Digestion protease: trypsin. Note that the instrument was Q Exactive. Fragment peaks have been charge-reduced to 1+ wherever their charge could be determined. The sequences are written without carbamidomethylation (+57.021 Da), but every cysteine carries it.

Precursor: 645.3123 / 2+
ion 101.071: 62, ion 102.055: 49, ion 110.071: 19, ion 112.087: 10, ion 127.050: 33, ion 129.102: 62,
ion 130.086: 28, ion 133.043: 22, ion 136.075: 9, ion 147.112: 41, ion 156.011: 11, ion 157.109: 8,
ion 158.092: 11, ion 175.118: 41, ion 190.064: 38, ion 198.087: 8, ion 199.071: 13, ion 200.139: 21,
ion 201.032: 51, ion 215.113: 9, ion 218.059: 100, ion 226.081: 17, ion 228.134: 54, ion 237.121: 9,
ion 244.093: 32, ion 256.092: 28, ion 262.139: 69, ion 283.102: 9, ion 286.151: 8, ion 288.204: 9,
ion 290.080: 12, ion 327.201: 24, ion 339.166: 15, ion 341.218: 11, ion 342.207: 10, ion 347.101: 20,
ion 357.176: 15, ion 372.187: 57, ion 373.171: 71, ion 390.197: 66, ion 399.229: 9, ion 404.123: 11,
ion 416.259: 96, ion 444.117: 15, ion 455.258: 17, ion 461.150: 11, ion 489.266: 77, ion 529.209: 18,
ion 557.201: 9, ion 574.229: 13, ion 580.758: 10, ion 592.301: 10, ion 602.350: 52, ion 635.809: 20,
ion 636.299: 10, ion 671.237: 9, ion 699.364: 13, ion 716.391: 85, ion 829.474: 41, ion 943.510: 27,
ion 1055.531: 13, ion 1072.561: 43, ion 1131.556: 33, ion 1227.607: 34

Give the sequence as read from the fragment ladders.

With m/z 645.3123 and charge 2+, the precursor has a neutral mass of 1288.610 Da.

y series (read from the C-terminus; start 19.018, water plus a proton):
y1 147.112: +128.094 = K
y2 262.139: +115.027 = D
y3 390.197: +128.058 = Q
y4 489.266: +99.069 = V
y5 602.350: +113.084 = L/I
y6 716.391: +114.041 = N
y7 829.474: +113.083 = L/I
y8 943.510: +114.036 = N
y9 1072.561: +129.051 = E
Intact peptide (MH+) less the final y ion: 217.06 = a gap consistent with C(+57.02) + G

b-ion ladder, read starting at the N-terminus, from a single proton (1.007):
b2 218.059: +217.052 = a gap consistent with C(+57.02) + G
b3 347.101: +129.042 = E
b5 574.229: +227.128 = a gap consistent with A + R, or L/I + N, or Q + V

Sequence with mass gaps: [gap 217.052]ENLNLVQDK. Leu and Ile weigh the same, so both are written L.

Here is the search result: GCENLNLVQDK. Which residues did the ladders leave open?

217.052 = GC[Carbamidomethyl] (calculated 217.052)
Whole peptide: calculated 1288.608 Da, measured 1288.610.

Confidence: 0.99
Matched peaks:
imm. Q: 101.071
imm. E: 102.055
y1-H2O+: 129.102
y1-NH3+: 130.086
imm. C(cam): 133.043
y1+: 147.112
a2+: 190.064
int(NL-CO): 200.139
b2+: 218.059
int(EN-H2O): 226.081
int(NL): 228.134
int(EN): 244.093
y2+: 262.139
int(CE): 290.080
int(NLV): 327.201
int(ENL-H2O): 339.166
int(LNL): 341.218
b3+: 347.101
int(ENL): 357.176
y3-H2O+: 372.187
y3-NH3+: 373.171
y3+: 390.197
int(CEN): 404.123
b4-NH3+: 444.117
int(NLNL): 455.258
y4+: 489.266
b5-NH3+: 557.201
b5+: 574.229
y5+: 602.350
prec-H2O++: 636.299
b6-NH3+: 671.237
y6-NH3+: 699.364
y6+: 716.391
y7+: 829.474
y8+: 943.510
y9-NH3+: 1055.531
y9+: 1072.561